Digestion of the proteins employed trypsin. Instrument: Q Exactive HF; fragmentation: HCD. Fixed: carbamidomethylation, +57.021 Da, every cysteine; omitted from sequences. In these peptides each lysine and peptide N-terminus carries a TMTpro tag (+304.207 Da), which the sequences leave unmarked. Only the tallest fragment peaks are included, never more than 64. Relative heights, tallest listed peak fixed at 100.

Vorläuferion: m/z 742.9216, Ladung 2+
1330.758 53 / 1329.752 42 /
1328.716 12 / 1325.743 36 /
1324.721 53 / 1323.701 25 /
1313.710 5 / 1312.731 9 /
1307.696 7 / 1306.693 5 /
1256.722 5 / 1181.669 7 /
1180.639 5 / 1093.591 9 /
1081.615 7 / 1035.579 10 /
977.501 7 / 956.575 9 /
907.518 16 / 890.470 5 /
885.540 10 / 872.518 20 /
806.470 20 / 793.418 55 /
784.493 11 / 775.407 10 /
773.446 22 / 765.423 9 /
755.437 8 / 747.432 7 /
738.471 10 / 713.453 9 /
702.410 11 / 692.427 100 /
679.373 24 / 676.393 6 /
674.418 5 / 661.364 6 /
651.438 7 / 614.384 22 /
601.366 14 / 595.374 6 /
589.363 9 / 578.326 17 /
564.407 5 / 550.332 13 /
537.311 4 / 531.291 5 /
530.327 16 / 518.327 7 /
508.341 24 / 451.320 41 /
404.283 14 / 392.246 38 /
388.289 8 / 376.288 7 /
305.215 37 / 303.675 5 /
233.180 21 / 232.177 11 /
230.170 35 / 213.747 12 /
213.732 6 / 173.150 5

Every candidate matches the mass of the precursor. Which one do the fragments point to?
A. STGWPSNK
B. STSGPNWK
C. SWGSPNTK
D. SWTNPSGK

D, sequence SWTNPSGK.

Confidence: firm
Fragment annotation:
305.215  tag ion
392.246  b1+
451.320  y1+
508.341  y2+
550.332  a2+
578.326  b2+
595.374  y3+
661.364  b3-H2O+
674.418  y4-H2O+
679.373  b3+
692.427  y4+
765.423  a4+
775.407  b4-H2O+
793.418  b4+
806.470  y5+
890.470  b5+
907.518  y6+
977.501  b6+
1093.591  y7+